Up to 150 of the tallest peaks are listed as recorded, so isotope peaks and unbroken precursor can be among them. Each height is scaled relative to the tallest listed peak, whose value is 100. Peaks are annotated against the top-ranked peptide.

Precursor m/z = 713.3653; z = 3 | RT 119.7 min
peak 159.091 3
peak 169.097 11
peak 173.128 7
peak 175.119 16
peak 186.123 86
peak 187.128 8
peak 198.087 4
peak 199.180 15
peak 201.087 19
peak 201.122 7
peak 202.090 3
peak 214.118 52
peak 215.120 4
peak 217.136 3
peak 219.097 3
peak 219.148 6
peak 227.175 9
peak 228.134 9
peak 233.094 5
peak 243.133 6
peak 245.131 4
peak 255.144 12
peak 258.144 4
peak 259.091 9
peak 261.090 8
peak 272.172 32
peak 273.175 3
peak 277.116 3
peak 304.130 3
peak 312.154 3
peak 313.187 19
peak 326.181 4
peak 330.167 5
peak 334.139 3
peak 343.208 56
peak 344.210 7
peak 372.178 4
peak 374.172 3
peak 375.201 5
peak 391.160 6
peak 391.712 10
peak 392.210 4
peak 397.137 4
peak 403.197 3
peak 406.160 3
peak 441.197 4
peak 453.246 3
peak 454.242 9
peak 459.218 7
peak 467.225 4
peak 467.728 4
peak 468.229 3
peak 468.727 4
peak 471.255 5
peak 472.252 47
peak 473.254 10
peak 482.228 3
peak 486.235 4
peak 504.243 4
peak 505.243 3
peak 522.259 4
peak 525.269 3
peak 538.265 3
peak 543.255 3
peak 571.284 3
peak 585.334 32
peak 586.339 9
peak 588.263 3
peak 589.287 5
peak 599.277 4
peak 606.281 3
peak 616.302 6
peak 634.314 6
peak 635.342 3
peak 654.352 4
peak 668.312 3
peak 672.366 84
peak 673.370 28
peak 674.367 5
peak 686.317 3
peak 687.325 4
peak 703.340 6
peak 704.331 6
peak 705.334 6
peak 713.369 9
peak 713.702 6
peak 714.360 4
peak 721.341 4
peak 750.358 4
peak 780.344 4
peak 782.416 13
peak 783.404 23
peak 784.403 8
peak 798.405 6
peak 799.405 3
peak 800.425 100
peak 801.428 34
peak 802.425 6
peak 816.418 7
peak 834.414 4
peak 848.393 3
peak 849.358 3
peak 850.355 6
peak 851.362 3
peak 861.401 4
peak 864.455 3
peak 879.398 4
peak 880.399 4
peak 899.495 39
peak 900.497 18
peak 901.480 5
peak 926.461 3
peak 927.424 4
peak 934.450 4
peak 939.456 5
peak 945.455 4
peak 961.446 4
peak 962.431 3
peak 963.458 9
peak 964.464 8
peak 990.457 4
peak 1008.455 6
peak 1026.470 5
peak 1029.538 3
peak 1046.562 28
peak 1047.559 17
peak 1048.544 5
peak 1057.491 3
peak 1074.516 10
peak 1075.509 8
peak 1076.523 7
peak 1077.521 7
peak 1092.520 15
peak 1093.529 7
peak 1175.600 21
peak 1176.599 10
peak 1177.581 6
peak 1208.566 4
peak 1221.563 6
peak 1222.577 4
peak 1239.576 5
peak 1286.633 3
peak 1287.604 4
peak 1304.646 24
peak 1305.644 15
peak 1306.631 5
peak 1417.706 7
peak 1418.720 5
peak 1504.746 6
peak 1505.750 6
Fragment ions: int AP (169.10), int SI-CO (173.13), y1+ (175.12), a2+ (186.12), a2+ 13C (187.13), int EA (201.09), int SI (201.12), int EA 13C (202.09), b2+ (214.12), b2+ 13C (215.12), int VQ (228.13), int IE (243.13), y2-NH3+ (255.14), int VGT (258.14), int EE (259.09), y2+ (272.17), y2+ 13C (273.18), int EF (277.12), int SIE-H2O (312.15), b3+ (313.19), y3-NH3+ (326.18), int SIE (330.17), y3+ (343.21), y3+ 13C (344.21), int IEE (372.18), int FVQ (375.20), y7-H2O++ (391.71), y7-H2O++ 13C (392.21), int EEF (406.16), b5-H2O+ (453.25), y4-H2O+ (454.24), b5+ (471.26), y4+ (472.25), y4+ 13C (473.25), int EFVQ (504.24), y5+ (585.33), y5+ 13C (586.34), b6-H2O+ (616.30), b6+ (634.31), y6-H2O+ (654.35), y6+ (672.37), y6+ 13C (673.37), b7-H2O+ (703.34), y7-H2O+ (782.42), y7-NH3+ (783.40), y7-NH3+ 13C (784.40), y7+ (800.43), y7+ 13C (801.43), y7+ 13C2 (802.43), b8-H2O+ (816.42), y14++ (834.41), y8+ (899.50), y8+ 13C (900.50), y9-NH3+ (1029.54), y9+ (1046.56), y9+ 13C (1047.56), b10-H2O+ (1074.52), b10+ (1092.52), b10+ 13C (1093.53), y10+ (1175.60), y10+ 13C (1176.60), b11+ (1239.58), y11-H2O+ (1286.63), y11+ (1304.65), y11+ 13C (1305.64)
Best candidate: NVVGTYSIEEFVQSLEAPR
P(correct): 99%
Monoisotopic mass: 2137.0691 Da; Bonds covered: 15 of 18; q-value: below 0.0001; Protein match: 6-phosphogluconate dehydrogenase, decarboxylating (BATR1942_10240, A0ABN3ZBJ5); Position in protein: 50-68; Precursor neutral mass: 2137.074 Da

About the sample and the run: Organism(s): Bacillus atrophaeus ATCC 9372. Sample conditions: strain: ATCC 9372; material: spores; extract: SDS-PAGE single band, trypsin digest. The protease here was trypsin. The instrument used was Q Exactive HF.